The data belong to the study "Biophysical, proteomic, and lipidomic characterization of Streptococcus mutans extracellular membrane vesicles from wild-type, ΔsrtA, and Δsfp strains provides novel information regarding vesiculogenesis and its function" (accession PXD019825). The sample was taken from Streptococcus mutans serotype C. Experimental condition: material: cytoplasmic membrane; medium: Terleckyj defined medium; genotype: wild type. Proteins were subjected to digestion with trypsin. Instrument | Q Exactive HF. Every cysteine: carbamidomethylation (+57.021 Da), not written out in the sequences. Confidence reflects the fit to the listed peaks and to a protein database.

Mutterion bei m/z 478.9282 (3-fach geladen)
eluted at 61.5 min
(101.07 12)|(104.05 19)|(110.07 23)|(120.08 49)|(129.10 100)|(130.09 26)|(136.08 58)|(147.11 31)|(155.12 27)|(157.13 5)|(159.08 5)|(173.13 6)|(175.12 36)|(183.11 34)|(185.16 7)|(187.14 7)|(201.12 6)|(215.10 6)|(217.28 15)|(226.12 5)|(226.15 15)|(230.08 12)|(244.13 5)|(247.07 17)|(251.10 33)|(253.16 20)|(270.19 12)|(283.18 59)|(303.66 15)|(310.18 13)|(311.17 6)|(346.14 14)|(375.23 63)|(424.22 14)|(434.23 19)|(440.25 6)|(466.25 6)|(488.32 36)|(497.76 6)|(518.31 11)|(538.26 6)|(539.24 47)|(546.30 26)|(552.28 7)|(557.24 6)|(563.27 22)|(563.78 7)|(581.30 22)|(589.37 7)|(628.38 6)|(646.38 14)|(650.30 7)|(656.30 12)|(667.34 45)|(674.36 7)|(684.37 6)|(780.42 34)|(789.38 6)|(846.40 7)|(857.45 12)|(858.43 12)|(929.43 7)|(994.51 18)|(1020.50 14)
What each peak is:
m/z 175.12: y1
m/z 375.23: y3
m/z 488.32: y4
m/z 589.37: y5
m/z 646.38: y6
m/z 270.19: b2
m/z 546.30: b4
m/z 674.36: b5
m/z 789.38: b6
m/z 846.40: b7
m/z 628.38: y6-H2O
m/z 253.16: b2-NH3
m/z 518.31: a4
m/z 101.07: Q immonium
m/z 120.08: F immonium
Peptide call: LRFEQDGTISLR
Certainty: secure
Modifications: none | Bond coverage: 8 of 11 | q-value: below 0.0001 | Protein: Ribonuclease R (rnr, A0AAX1K3B3) | Protein's organism: Streptococcus mutans | Precursor neutral mass: 1433.763 Da